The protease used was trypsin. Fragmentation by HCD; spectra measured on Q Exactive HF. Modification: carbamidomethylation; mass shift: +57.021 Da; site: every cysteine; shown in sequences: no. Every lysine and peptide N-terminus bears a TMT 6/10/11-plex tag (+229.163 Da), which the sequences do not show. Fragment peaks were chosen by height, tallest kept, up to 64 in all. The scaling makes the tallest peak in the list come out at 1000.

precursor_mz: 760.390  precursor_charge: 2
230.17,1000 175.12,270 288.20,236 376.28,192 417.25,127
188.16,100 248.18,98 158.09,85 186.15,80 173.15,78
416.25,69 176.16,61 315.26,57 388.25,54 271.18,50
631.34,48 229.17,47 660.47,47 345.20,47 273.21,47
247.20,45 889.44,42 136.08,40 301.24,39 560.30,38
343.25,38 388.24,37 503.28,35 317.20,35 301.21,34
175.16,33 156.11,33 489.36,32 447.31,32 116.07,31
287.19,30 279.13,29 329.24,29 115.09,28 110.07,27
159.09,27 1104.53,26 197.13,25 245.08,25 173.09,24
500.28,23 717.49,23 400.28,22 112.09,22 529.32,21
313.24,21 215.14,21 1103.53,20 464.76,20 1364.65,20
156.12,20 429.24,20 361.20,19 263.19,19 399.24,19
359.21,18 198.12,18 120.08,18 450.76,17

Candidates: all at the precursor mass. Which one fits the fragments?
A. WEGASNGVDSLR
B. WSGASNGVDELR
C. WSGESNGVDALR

The answer is B, WSGASNGVDELR. Compare the matched b and y ions: 4 for A, 10 for B and 6 for C.

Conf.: almost certain, 99%
Fragment annotation: imm R-NH3 at 112.09, y1-NH3 at 158.09, imm W at 159.09, y1 at 175.12, tag ion at 230.17, y2-NH3 at 271.18, y2 at 288.20, a1 at 388.25, y3-H2O at 399.24, b1 at 416.25, y3 at 417.25, b2 at 503.28, b3 at 560.30, b4 at 631.34, b7 at 889.44, b9 at 1103.53, y11 at 1104.53